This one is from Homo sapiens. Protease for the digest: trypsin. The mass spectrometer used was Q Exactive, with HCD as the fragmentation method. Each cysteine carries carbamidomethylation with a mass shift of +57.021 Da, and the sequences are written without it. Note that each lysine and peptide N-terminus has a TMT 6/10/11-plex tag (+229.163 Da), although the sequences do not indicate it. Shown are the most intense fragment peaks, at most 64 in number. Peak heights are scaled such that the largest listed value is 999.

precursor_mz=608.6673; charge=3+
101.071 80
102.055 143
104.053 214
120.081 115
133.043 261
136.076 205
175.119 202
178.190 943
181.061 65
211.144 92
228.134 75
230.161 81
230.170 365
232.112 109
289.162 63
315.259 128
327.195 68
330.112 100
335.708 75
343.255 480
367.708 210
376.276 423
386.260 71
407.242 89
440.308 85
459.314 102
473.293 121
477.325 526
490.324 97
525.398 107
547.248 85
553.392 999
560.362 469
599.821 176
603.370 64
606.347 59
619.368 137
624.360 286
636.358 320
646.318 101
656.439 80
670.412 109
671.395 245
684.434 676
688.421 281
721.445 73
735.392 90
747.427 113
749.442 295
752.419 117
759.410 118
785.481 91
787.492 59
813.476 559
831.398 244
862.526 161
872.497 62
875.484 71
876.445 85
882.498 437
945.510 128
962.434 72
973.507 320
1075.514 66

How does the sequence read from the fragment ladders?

A precursor at m/z 608.6673 with charge 3+ means a neutral mass of 1822.980 Da.

Here is the y series, read from the C-terminus and starting from water plus a proton (19.018):
y1 376.276: +357.258 = K(+229.16)
y2 477.325: +101.049 = T
y3 624.360: +147.035 = M(+15.99)
y4 752.419: +128.059 = Q
Subtract the last y ion from the whole peptide (MH+): 1071.57 = a stretch that the mass alone does not identify

The b series goes from the N-terminus, and its starting value is a proton (1.007):
b1 343.255: +342.248 = L/I with the terminal +229.16
b2 440.308: +97.053 = P
b3 553.392: +113.084 = L/I
b4 684.434: +131.042 = M
b5 813.476: +129.042 = E
b6 973.507: +160.031 = C(+57.02)

Given the precursor mass, the b ion at 973.507 and the y ion at 752.419 break bonds that are 99.07 apart: V

The matched peptide is LPLMECVQM[+15.9949]TK, calculated mass 1822.976 Da. Note that the steps do not separate L from I.

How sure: 99%
Interpreted peaks: 553.392 [b3], 684.434 [b4], 813.476 [b5], 477.325 [y2], 343.255 [b1], 560.362 [y3-CH4SO], 376.276 [y1], 230.170 [intact tag], 973.507 [b6], 624.360 [y3], 688.421 [y4-CH4SO], 133.043 [imm C(cam)], 104.053 [imm M], 367.708 [y4-H2O++], 102.055 [imm E], 945.510 [a6], 315.259 [a1], 752.419 [y4], 525.398 [a3], 459.314 [y2-H2O], 211.144 [internal PL], 785.481 [a5], 735.392 [y4-NH3], 440.308 [b2], 230.161 [y2-H2O++], 101.071 [imm Q], 656.439 [a4], 228.134 [internal VQ], 787.492 [y5-CH4SO], 606.347 [y3-H2O]